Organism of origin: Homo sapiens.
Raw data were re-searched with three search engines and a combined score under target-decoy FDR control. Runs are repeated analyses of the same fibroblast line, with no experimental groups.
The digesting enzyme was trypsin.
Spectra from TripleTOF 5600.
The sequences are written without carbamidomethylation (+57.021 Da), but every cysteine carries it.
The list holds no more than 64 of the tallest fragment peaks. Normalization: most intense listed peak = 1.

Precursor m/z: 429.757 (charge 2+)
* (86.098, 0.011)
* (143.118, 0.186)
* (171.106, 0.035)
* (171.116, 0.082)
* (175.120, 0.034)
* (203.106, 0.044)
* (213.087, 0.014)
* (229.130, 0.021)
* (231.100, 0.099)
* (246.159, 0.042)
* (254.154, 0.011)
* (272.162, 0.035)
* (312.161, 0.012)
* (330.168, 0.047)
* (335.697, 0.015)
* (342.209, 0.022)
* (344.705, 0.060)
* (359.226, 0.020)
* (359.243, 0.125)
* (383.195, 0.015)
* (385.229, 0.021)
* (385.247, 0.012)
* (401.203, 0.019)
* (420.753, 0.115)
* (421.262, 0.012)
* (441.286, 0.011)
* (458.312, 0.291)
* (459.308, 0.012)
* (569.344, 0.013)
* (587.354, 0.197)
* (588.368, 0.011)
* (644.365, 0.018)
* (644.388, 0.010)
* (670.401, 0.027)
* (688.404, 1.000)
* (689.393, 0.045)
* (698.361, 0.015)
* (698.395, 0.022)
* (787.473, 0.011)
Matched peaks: 175.120 y1; 246.159 y2; 359.243 y3; 458.312 y4; 587.354 y5; 688.404 y6; 344.705 y6²⁺; 787.473 y7; 171.116 b2; 272.162 b3; 401.203 b4; 229.130 y2-NH3; 441.286 y4-NH3; 569.344 y5-H2O; 335.697 y6-H2O²⁺; 254.154 b3-H2O; 383.195 b4-H2O; 143.118 a2; 420.753 prec-H2O²⁺; 203.106 int. TE-CO; 213.087 int. TE-H2O; 231.100 int. TE; 330.168 int. VTE; 86.098 imm L/I
Rank 1: AVTEVLAR
Assignment confidence: 99%
Also possible: none close
Modifications: none; Formula: C37H67N11O12; Explained intensity: 89%